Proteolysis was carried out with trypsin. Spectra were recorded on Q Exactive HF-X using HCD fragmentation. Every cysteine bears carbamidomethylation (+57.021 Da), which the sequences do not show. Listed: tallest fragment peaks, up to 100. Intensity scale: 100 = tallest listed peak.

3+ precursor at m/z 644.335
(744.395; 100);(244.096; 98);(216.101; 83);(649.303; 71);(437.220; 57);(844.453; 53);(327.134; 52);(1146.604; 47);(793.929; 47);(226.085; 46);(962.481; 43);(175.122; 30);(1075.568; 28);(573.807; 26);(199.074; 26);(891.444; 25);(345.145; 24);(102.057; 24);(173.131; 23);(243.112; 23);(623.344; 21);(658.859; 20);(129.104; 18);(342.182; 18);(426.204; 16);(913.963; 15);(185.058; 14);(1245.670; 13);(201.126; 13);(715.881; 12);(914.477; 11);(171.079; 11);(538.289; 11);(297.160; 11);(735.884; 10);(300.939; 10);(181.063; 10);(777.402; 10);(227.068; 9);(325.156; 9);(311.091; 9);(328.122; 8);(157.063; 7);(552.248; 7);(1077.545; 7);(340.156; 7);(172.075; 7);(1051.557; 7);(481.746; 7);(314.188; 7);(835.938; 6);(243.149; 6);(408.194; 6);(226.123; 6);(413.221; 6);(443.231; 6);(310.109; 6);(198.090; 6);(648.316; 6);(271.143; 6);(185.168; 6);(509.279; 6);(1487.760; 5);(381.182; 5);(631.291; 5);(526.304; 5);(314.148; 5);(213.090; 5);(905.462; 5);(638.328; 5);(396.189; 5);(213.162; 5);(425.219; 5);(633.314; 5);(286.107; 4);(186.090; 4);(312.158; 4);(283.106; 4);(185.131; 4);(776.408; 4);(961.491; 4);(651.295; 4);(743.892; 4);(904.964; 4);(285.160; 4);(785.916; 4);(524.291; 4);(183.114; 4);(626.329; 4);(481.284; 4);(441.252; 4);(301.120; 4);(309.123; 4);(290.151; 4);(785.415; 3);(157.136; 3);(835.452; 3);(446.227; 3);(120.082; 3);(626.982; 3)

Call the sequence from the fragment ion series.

The neutral mass of the precursor (m/z 644.335, 3+) is 1929.983 Da.

y series, read from the C-terminus, starting from water plus a proton (19.018):
y1 175.122: +156.104 = R
y2 290.151: +115.029 = D
y3 437.220: +147.069 = F
y4 552.248: +115.028 = tentatively D
y5 649.303: +97.055 = P
y6 777.402: +128.099 = K
y7 891.444: +114.042 = N
y8 962.481: +71.037 = A
y9 1075.568: +113.087 = L/I
y10 1146.604: +71.036 = A
y11 1245.670: +99.066 = V
Gap from the last y ion to MH+: 685.32 = a stretch that the mass alone does not identify

b series from the N-terminal end, starting value H+ (1.007):
b2 244.096: +243.089 = a gap that may be D + Q, or E + N, or G + W (this step gives no order)
b3 345.145: +101.049 = T

Between the cleavages of b 345.145 and y 1245.670, by the precursor mass: 341.18 = a stretch that the mass alone does not identify

Together the steps give [gap 243.089]T[gap 341.18]VALANKP[gap 115.028]FDR, with each open stretch written as its mass. L stands for leucine or isoleucine, which have the same mass.

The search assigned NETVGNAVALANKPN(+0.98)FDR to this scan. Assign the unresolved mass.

NE accounts for the 243.089 gap (calc. 243.086).
VGNA accounts for the 341.18 gap (calc. 341.170).
N(+0.98) accounts for the 115.028 gap (calc. 115.027).
The whole peptide comes to 1929.954 Da, against 1929.983 measured.

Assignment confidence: 0.99
Labelled peaks: 175.122 = y1 | 290.151 = y2 | 437.220 = y3 | 552.248 = y4 | 649.303 = y5 | 325.156 = y5(2+) | 777.402 = y6 | 891.444 = y7 | 446.227 = y7(2+) | 962.481 = y8 | 481.746 = y8(2+) | 1075.568 = y9 | 538.289 = y9(2+) | 1146.604 = y10 | 573.807 = y10(2+) | 1245.670 = y11 | 623.344 = y11(2+) | 658.859 = y12(2+) | 715.881 = y13(2+) | 744.395 = y14(2+) | 793.929 = y15(2+) | 844.453 = y16(2+) | 244.096 = b2 | 345.145 = b3 | 631.291 = y5-H2O | 735.884 = y14-NH3(2+) | 785.415 = y15-NH3(2+) | 835.452 = y16-H2O(2+) | 835.938 = y16-NH3(2+) | 226.085 = b2-H2O | 227.068 = b2-NH3 | 327.134 = b3-H2O | 328.122 = b3-NH3 | 426.204 = b4-H2O | 216.101 = a2 | 638.328 = prec-H2O(3+) | 157.136 = int. AL-CO | 172.075 = int. GN | 173.131 = int. TV-CO | 183.114 = int. TV-H2O | 185.131 = int. AL | 186.090 = int. NA | 201.126 = int. TV | 213.090 = int. PN(+0.98) | 243.112 = int. GNA | 243.149 = int. NK | 271.143 = int. VGN | 285.160 = int. NAV | 314.188 = int. ANK | 342.182 = int. VGNA | 102.057 = E immonium | 120.082 = F immonium | 785.916 = y15-NH3(2+)+i